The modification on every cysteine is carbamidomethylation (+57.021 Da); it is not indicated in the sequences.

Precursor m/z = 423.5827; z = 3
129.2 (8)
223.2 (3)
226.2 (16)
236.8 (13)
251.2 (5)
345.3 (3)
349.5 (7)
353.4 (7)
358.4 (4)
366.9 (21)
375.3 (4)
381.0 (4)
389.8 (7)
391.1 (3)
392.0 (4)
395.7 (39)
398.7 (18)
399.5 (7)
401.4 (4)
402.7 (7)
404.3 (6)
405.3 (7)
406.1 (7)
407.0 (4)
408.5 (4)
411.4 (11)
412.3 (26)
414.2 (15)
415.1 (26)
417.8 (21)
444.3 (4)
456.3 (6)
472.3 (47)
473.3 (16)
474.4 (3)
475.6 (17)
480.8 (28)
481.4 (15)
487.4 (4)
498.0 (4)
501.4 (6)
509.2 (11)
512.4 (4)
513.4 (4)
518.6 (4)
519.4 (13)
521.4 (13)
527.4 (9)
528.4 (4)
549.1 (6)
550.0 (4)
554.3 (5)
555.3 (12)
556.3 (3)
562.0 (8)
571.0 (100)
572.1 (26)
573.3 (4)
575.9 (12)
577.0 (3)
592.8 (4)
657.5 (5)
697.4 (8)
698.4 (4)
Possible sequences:
* KSQEVPKPISR 0.99
PTMs: none
Molecular formula: C55H97N17O17
Mass error: +1.1 ppm
Matched intensity: 31%
Backbone bonds with an ion: 6 of 10
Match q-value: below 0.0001
Protein's organism: Magallana gigas
Order not fixed by the main ion series: Q3-E4, P6-K7, I9-R11
Peak assignments: 375.3 is y3; 472.3 is y4; 236.8 is y4++; 697.4 is y6; 398.7 is y7++; 527.4 is y9++; 571.0 is y10++; 417.8 is precursor-H2O+++; 698.4 is y6 isotope

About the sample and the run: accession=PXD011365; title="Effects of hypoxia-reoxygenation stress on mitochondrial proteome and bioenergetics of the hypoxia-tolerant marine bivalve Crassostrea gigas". The sample derives from Magallana gigas. Sample conditions: material: gill mitochondria; extract: phosphoprotein-enriched mitochondrial proteins. Protease for the digest: trypsin. Fragment masses are of low resolution, good to about 0.5 m/z.